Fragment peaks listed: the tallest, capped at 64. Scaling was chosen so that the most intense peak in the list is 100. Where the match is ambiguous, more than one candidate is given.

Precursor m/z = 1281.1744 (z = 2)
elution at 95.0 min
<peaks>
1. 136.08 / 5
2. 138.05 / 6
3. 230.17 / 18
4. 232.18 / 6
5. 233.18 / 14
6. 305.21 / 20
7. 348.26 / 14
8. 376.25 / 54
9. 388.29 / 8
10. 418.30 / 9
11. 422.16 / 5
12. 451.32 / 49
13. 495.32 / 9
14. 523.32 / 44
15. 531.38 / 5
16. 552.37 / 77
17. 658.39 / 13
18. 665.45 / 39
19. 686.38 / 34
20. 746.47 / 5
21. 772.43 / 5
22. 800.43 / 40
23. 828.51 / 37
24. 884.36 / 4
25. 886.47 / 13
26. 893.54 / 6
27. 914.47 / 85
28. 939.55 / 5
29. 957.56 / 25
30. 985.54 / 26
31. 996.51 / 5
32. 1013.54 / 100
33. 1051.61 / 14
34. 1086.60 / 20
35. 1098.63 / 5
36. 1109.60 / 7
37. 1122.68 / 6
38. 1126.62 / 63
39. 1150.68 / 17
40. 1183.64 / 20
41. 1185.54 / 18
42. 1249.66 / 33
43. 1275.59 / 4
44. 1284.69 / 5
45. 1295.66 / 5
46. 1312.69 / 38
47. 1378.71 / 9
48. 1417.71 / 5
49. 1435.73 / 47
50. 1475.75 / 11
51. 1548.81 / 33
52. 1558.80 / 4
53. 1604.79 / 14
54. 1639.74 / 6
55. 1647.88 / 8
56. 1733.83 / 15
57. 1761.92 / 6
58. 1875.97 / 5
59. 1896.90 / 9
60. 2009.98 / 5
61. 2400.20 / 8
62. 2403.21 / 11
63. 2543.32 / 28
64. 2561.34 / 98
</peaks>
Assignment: [TMTpro]-AFYNNVLGEYEEYITK[TMTpro], probability 99%
Chemical formula: C107[13C]14H179N21[15N]4O35 | Intensity explained: 85% | Bonds covered: 15 of 15 | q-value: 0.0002 | Protein: Ornithine aminotransferase, mitochondrial (Oat, P04182) | Location: 114-129 | Organism: Rattus norvegicus | Observed mass: 2560.334 Da
Ion assignments: 136.08 -> Y immonium, 305.21 -> tag ion, 348.26 -> a1, 376.25 -> b1, 422.16 -> int EYE, 451.32 -> y1, 495.32 -> a2, 523.32 -> b2, 552.37 -> y2, 658.39 -> a3, 665.45 -> y3, 686.38 -> b3, 772.43 -> a4, 800.43 -> b4, 828.51 -> y4, 886.47 -> a5, 914.47 -> b5, 939.55 -> y5-H2O, 957.56 -> y5, 985.54 -> a6, 996.51 -> b6-NH3, 1013.54 -> b6, 1086.60 -> y6, 1098.63 -> a7, 1109.60 -> b7-NH3, 1126.62 -> b7, 1183.64 -> b8, 1249.66 -> y7, 1284.69 -> a9, 1295.66 -> b9-NH3, 1312.69 -> b9, 1378.71 -> y8, 1417.71 -> y9-H2O, 1435.73 -> y9, 1475.75 -> b10, 1548.81 -> y10, 1604.79 -> b11, 1647.88 -> y11, 1733.83 -> b12, 1761.92 -> y12, 1875.97 -> y13, 1896.90 -> b13, 2009.98 -> b14, 2561.34 -> prec

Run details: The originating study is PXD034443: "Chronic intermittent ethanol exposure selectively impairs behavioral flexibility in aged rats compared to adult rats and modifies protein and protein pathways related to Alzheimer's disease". Organism: Rattus norvegicus. The digesting enzyme was trypsin. Recorded on Q Exactive HF.